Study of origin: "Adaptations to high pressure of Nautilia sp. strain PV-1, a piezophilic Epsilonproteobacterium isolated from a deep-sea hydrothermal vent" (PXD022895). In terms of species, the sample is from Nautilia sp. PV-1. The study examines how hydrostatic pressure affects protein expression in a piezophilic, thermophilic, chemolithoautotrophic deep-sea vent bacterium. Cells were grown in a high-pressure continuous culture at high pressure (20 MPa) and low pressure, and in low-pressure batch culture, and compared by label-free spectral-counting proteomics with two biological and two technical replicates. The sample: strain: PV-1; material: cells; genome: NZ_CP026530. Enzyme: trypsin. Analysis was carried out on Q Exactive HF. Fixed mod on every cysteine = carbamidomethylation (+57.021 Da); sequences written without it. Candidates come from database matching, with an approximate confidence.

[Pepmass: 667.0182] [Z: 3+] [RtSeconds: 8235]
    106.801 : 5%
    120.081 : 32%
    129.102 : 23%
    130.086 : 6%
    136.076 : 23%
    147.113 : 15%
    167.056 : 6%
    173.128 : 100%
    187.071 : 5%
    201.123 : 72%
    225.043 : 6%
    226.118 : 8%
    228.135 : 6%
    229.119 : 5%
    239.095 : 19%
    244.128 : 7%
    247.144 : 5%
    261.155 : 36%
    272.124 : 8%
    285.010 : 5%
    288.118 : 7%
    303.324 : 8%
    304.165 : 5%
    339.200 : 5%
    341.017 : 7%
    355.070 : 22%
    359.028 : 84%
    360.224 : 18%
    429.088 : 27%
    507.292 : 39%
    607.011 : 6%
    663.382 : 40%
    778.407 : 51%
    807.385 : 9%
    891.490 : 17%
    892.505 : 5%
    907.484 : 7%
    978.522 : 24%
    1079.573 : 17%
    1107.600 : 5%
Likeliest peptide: SLVGYTGEITSIDGVFVNK (0.99)
Elemental formula: C90H143N21O30
Precursor error: +0.9 ppm
Bonds covered: 11 of 18
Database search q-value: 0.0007
Neutral mass: 1998.033 Da
Ion assignments: {"147.113": "y(1)", "261.155": "y(2)", "360.224": "y(3)", "507.292": "y(4)", "663.382": "y(6)", "778.407": "y(7)", "891.490": "y(8)", "978.522": "y(9)", "1079.573": "y(10)", "201.123": "b(2)", "807.385": "b(8)", "129.102": "y(1)-H2O", "130.086": "y(1)-NH3", "244.128": "y(2)-NH3", "339.200": "b(4)-H2O", "173.128": "a(2)", "187.071": "internal-GE", "229.119": "internal-ID", "247.144": "internal-VF", "272.124": "internal-DGV", "288.118": "internal-TGE", "304.165": "internal-GVF", "120.081": "imm. F", "136.076": "imm. Y"}